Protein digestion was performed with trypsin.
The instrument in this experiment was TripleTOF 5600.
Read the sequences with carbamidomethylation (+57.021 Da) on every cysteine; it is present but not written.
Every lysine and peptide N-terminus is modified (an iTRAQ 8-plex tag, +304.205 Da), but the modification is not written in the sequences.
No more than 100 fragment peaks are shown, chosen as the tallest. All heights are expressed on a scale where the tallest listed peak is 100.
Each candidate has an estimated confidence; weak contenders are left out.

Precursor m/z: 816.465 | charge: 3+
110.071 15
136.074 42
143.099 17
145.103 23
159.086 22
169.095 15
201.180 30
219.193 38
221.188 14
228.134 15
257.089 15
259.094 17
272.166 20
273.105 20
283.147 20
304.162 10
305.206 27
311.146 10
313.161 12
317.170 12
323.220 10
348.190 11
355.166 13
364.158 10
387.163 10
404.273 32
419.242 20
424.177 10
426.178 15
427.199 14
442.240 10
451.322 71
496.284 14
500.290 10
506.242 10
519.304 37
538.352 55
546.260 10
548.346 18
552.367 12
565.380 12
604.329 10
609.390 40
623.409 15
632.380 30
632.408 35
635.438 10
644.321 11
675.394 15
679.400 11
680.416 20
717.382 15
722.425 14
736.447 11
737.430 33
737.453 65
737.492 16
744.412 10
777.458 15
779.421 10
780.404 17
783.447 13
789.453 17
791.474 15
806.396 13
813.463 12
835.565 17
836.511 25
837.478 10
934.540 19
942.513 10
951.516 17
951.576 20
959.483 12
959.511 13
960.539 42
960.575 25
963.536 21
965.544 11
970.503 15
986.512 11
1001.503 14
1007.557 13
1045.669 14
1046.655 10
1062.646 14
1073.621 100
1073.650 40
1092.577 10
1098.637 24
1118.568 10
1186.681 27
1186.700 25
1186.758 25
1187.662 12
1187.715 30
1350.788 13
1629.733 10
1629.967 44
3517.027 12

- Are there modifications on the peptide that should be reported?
  No, nothing to report.

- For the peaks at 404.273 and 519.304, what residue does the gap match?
  With a residue mass of 115.027, aspartate (D) matches the gap of 115.031.

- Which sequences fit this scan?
  VDLPSSGIIYFDVGAASK
How sure: near certain

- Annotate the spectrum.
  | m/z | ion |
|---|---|
| 451.322 | y1+ |
| 538.352 | y2+ |
| 609.390 | y3+ |
| 680.416 | y4+ |
| 737.453 | y5+ |
| 836.511 | y6+ |
| 744.412 | y11++ |
| 404.273 | b1+ |
| 519.304 | b2+ |
| 632.380 | b3+ |
| 960.539 | b7+ |
| 1073.621 | b8+ |
| 1186.700 | b9+ |
| 942.513 | b7-H2O+ |
| 228.134 | int. VGA |
| 136.074 | immonium Y |